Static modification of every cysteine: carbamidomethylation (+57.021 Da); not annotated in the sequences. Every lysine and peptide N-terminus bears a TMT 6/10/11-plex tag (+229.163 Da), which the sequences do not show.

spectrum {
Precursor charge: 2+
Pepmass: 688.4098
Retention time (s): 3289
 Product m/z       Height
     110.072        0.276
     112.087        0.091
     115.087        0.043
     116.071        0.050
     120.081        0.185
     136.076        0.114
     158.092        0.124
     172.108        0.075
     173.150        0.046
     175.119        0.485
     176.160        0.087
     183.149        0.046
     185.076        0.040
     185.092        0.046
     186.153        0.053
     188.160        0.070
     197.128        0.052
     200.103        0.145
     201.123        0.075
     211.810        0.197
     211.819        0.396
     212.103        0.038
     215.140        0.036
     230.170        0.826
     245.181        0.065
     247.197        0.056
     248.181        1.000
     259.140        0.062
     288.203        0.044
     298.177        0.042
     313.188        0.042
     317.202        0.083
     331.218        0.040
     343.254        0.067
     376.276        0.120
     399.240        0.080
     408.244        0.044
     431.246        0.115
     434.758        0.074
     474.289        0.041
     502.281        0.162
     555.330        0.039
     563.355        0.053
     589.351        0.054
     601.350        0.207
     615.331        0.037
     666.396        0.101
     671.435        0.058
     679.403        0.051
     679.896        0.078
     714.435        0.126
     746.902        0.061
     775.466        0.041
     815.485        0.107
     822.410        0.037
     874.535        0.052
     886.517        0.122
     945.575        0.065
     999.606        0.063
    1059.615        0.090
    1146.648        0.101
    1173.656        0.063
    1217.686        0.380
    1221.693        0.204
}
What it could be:
- SNAVLTALTTR [almost certain]
PTMs: only the fixed ones
Calculated monoisotopic mass: 1374.8034 Da
Precursor error: +1.2 ppm
Matched intensity: 38%
Bond coverage: 9 of 10
Order not shown by the fragments: none
Peak annotations: 112.087: immonium R-NH3; 158.092: y1-NH3; 175.119: y1; 230.170: tag ion; 259.140: y2-NH3; 317.202: b1; 431.246: b2; 474.289: a3; 502.281: b3; 601.350: b4; 679.403: precursor-H2O 2+; 679.896: precursor-NH3 2+; 714.435: b5; 775.466: y7; 815.485: b6; 874.535: y8; 886.517: b7; 945.575: y9; 999.606: b8; 1059.615: y10

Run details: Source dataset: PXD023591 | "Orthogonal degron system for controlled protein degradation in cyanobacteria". This sample is of Synechococcus elongatus PCC 7942 = FACHB-805 origin. The sample: strain: PCC 7942; method: TMT labelling, nanoLC-MS/MS Q Exactive HF-X, HCD DDA; mixed conditions: uninduced, 2 h induced, 4 h induced degron system (3 replicates each). The digestion used trypsin.